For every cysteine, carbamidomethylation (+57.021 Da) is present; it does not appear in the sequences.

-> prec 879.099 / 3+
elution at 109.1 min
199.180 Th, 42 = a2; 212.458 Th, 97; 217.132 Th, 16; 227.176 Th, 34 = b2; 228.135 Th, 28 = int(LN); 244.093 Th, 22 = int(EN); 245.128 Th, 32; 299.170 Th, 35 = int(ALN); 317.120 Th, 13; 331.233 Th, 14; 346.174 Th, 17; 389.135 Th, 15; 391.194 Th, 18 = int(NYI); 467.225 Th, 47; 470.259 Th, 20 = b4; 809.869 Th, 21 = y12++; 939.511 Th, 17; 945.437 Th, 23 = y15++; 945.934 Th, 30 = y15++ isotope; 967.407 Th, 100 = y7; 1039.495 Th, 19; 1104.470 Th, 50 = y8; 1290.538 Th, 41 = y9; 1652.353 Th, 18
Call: ILENYISALNTLWHPECFVCR
Confidence in the match: good, 90%
Other possibilities: none in contention
Chemical formula: C119H179N31O33S2 | Calculated monoisotopic mass: 2634.2723 Da | Explained intensity: 60% | Bonds covered: 7 of 20 | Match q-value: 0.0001 | Species: Homo sapiens | Measured neutral mass: 2634.275 Da | Residues whose order the peaks leave open: E3-N4, Y5-I6, S7-L9, N10-L12, P15-R21

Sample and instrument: Sample from Homo sapiens. The study follows how protein lysine acetylation changes as human SGBS preadipocytes differentiate into mature adipocytes. Cells were sampled at the start of differentiation (day 0), at an intermediate stage (day 6) and at the end (day 12), in triplicate. Acetylated peptides were enriched and measured by label-free proteomics alongside the complementary proteome. Conditions of this sample: strain: SGBS; material: differentiating adipocytes (cells); treatment: adipogenic differentiation; extract: acetyl-lysine immunoaffinity enriched peptides. Proteolytic enzyme: trypsin. The instrument used was Q Exactive HF.